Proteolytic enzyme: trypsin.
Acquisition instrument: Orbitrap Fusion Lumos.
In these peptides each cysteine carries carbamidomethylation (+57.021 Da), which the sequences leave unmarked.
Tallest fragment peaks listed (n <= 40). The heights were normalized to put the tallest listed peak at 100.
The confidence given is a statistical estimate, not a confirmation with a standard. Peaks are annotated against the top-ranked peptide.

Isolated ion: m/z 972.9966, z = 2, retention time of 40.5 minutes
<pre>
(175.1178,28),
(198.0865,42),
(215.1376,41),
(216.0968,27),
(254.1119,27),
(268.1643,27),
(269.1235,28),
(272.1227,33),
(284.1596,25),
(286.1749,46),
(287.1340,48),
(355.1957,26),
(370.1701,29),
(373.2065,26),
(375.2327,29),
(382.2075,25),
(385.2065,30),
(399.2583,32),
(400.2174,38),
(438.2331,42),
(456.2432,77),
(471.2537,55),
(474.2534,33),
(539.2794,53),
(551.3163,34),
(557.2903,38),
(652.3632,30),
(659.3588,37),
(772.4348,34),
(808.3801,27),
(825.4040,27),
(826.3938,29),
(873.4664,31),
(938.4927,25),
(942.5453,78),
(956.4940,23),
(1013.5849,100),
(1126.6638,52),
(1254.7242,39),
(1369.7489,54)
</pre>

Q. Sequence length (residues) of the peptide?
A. 18 residues in total.

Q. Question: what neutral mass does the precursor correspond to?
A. It comes to 1943.979 Da, via (m/z − 1.00728) × 2.

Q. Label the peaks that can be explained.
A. 175.1178 is y1 +R, 375.2327 is y3 +SL, 659.3588 is y5 +FH, 772.4348 is y6 +L, 942.5453 is y8 +GI, 1013.5849 is y9 +A, 1126.6638 is y10 +L, 1254.7242 is y11 +Q, 1369.7489 is y12 +D, 216.0968 is b3 +ASG, 198.0865 is b3-H2O

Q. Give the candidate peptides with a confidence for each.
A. ASGMTQDQLAGILFHSLR (0.99)

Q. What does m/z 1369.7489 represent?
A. m/z 1369.7489: y12, the last 12 residues (DQLAGILFHSLR), charge 1+.

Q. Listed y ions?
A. y1, y3, y5, y6, y8, y9, y10, y11 and y12.

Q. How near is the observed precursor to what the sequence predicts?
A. Error in ppm: -5.2 (calculated m/z 973.0016).